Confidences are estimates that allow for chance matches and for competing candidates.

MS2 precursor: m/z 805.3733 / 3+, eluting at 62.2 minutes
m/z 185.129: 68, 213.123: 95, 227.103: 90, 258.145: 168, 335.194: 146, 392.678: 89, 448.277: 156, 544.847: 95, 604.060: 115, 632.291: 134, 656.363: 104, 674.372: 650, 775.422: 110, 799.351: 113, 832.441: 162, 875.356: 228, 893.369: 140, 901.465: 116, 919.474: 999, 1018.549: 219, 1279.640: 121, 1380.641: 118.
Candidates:
1. (+57.02)-VTTGDTC(+57.02)TLEC(+57.02)TVSGTPELSTK (moderate)
Neutral mass: 2413.098 Da
Peak identities: y3 +STK 335.194, y4 +L 448.277, y6 +PE 674.372, y7 +T 775.422, y8 +G 832.441, y9 +S 919.474, y10 +V 1018.549, b2 +(+57.02)-VT 258.145, b6 632.291, b8 +C(+57.02)T 893.369, y6-18 656.363, y9-18 901.465, b8-18 875.356, PE internal 227.103

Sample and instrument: Species sampled: Mus musculus. Conditions of this sample: material: soleus muscle fiber sarcoplasm, laser-microdissected; extract: tryptic digest. The proteins underwent trypsin digestion. Instrument = Q Exactive.